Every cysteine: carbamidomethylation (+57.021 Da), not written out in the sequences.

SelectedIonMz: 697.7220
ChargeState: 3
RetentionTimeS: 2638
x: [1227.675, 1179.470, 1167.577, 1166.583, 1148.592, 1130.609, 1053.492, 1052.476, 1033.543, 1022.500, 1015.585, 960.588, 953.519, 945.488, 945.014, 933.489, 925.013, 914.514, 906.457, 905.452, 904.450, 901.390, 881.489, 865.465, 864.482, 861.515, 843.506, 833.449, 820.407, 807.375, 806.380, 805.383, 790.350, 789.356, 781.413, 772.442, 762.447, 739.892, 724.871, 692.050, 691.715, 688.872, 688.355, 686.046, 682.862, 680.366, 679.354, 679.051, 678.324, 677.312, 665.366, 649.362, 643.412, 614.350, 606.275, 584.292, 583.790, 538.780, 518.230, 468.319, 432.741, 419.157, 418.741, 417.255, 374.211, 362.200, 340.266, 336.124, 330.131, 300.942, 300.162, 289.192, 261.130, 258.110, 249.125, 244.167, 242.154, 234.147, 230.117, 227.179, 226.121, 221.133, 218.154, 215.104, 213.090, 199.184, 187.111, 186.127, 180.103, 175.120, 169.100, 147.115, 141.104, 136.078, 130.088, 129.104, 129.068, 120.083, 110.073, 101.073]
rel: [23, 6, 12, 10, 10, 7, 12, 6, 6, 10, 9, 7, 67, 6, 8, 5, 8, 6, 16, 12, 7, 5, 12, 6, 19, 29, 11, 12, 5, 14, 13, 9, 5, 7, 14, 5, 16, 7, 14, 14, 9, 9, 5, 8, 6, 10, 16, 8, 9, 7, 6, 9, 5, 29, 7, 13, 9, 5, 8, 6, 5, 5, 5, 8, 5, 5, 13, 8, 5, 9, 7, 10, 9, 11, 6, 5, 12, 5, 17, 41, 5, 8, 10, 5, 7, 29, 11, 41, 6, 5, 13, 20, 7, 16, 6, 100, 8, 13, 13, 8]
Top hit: GKGSGLINHPDTAAEIIQAAK 0.99
Mods: none; Calculated mass: 2090.1120 Da; Precursor mass error: +15.4 ppm; Cleavages seen: 15 of 20; Residues the ladder does not order: G1-K2, G5-I7, T12-A13, A14-E15
Assigned peaks: 129.104 y1-H2O, 953.519 y19(2+), 186.127 b2, 614.350 y12(2+), 1227.675 y12, 147.115 y1, 864.482 b9, 692.050 precursor-NH3(3+), 724.871 b15(2+), 781.413 b16(2+), 110.073 Imm-H, 169.100 b2-NH3, 881.489 y17(2+), 843.506 y8, 289.192 y3, 218.154 y2, 691.715 precursor-H2O(3+), 1015.585 y10, 417.255 y4, 925.013 y18(2+), 945.014 y19-NH3(2+), 101.073 Imm-Q, 1130.609 y11, 739.892 y14(2+), 130.088 y1-NH3, 682.862 y13(2+), 538.780 b11(2+), 226.121 b3-NH3, 643.412 y6, 432.741 b9(2+)

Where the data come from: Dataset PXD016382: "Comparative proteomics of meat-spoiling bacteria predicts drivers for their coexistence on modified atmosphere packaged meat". Proteins were proteolysed with trypsin. Run on Q Exactive HF-X, fragmented with HCD.